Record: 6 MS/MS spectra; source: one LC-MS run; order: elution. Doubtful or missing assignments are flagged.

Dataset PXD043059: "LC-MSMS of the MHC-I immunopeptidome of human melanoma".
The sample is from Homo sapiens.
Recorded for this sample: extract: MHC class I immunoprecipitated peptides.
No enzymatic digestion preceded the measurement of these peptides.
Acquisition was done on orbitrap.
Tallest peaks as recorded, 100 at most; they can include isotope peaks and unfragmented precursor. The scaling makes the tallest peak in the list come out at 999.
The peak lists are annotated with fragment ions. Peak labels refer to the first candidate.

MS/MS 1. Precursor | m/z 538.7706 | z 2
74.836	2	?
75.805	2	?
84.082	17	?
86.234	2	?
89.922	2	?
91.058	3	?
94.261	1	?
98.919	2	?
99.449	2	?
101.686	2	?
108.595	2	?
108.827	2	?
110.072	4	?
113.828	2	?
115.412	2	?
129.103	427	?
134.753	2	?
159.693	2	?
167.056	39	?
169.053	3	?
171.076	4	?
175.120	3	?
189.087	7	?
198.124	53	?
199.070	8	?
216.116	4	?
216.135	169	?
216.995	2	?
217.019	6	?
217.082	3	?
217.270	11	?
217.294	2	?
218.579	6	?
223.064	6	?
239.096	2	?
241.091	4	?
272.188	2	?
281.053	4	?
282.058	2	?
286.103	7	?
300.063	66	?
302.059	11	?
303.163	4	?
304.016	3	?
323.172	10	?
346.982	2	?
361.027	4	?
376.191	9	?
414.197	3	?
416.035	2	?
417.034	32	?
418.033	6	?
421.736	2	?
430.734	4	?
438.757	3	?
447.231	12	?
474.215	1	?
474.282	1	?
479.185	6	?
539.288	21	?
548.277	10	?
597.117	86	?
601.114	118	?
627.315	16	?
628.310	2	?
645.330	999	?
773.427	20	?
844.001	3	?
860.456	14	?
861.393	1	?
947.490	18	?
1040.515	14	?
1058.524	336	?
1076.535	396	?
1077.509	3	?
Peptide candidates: no confident match

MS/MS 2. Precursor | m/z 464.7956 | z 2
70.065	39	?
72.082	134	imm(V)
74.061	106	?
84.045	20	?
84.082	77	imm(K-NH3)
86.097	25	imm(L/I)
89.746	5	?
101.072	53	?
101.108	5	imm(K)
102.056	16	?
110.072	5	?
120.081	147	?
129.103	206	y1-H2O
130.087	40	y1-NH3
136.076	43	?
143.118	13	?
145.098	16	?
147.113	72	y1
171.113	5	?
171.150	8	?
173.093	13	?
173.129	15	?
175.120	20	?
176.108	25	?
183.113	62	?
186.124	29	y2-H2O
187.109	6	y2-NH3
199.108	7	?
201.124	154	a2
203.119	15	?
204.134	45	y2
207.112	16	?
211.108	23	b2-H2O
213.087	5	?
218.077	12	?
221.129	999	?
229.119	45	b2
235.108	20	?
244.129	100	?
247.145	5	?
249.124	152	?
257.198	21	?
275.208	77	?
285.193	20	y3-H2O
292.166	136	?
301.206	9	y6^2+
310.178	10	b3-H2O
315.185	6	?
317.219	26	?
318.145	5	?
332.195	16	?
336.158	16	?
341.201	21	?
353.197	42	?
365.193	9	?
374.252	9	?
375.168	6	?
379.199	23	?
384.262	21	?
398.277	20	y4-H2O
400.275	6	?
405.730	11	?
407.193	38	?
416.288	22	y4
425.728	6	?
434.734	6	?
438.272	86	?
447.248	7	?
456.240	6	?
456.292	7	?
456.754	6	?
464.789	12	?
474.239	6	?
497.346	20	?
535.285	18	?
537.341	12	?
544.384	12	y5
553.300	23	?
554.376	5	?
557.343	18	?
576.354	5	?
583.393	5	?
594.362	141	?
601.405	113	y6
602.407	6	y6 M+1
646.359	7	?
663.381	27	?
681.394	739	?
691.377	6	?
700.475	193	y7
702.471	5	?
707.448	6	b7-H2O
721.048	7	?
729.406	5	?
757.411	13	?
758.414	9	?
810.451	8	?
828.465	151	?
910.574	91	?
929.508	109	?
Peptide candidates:
- DIVGKIVGK (confidence 95%)

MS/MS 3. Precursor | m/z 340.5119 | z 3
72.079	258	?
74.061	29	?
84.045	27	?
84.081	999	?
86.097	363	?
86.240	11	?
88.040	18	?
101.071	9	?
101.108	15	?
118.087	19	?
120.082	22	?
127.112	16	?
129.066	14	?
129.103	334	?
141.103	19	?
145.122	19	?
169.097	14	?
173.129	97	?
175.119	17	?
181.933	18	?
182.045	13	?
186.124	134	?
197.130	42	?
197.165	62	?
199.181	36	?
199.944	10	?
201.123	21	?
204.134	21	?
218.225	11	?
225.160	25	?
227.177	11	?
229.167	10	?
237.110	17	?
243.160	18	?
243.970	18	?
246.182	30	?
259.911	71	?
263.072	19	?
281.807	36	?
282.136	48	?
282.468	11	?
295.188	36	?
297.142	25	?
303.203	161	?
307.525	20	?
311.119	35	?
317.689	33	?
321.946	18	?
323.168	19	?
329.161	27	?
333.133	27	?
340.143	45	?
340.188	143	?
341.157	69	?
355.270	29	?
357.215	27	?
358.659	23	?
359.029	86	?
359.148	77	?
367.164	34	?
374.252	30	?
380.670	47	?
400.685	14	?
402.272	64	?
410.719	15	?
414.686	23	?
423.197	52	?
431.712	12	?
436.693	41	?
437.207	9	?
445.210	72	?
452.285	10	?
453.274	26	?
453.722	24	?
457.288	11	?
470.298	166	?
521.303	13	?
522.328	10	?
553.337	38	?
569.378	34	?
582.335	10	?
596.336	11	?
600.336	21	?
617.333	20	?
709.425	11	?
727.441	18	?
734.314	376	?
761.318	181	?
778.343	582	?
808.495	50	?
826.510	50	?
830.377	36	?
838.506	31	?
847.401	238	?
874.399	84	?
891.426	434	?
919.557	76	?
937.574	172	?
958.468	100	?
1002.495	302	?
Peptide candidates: unidentified

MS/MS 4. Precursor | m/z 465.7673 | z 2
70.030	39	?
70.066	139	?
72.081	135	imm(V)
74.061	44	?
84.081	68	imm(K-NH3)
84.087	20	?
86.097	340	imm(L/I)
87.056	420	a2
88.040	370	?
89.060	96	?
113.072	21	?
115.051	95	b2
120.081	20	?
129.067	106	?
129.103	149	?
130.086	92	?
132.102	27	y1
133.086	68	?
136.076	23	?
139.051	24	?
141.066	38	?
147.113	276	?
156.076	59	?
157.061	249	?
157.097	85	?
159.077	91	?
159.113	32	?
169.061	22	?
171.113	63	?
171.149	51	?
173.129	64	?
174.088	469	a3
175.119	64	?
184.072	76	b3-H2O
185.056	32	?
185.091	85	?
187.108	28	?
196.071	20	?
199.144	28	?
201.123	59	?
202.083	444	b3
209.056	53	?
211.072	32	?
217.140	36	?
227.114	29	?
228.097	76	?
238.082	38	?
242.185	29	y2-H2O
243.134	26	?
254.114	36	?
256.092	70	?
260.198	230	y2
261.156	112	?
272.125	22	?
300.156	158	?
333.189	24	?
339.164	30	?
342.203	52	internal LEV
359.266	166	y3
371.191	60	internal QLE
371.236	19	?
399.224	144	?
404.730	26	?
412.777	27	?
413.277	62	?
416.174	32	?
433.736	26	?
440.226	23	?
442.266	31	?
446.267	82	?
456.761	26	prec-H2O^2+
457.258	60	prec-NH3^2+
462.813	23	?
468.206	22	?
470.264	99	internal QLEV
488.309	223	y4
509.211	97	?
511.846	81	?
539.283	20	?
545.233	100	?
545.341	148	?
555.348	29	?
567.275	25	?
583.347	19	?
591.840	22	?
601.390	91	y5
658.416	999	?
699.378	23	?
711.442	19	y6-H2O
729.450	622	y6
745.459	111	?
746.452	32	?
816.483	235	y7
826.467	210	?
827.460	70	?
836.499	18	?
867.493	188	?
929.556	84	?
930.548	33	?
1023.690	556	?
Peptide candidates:
- GGSQLEVKL (confidence 95%)

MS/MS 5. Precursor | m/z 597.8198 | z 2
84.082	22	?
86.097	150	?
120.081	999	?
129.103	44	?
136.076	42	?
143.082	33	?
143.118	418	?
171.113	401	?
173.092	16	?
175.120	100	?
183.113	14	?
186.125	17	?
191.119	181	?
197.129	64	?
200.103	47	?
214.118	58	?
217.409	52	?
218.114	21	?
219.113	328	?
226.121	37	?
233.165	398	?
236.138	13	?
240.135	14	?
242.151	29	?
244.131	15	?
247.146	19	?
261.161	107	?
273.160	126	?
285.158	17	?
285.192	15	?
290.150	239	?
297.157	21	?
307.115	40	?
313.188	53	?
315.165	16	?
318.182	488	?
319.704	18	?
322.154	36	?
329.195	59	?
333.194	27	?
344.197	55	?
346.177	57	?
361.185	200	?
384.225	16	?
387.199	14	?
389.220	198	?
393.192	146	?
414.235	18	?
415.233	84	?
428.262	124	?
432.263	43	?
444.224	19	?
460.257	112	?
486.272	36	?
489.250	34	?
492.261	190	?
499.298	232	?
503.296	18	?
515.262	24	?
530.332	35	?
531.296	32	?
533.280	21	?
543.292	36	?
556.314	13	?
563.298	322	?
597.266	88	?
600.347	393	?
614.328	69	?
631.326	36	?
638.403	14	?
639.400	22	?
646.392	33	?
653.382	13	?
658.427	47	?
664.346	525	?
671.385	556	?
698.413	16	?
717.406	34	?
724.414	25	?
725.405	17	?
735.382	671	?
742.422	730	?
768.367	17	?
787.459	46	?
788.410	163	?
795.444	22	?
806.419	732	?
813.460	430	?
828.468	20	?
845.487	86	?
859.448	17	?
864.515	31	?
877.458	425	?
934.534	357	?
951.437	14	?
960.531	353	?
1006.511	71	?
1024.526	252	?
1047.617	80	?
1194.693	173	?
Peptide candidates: unassigned

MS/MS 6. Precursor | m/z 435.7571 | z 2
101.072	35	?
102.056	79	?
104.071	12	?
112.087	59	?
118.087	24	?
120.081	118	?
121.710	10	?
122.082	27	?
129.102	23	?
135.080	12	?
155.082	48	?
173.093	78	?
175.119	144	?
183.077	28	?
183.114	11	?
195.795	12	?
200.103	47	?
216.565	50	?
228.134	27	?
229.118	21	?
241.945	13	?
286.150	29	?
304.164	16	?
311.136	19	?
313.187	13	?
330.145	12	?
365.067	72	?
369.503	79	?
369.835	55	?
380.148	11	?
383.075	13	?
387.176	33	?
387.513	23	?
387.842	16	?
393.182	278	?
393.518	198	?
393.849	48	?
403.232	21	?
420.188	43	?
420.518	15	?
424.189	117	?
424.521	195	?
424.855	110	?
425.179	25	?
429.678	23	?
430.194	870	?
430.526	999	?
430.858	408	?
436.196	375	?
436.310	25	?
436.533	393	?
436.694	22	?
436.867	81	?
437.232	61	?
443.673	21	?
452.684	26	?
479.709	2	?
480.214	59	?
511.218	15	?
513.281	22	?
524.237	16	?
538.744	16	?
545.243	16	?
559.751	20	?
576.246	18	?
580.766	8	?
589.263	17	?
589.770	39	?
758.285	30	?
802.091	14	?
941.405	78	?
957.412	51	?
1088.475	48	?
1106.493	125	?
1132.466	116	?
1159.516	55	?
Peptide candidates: no confident match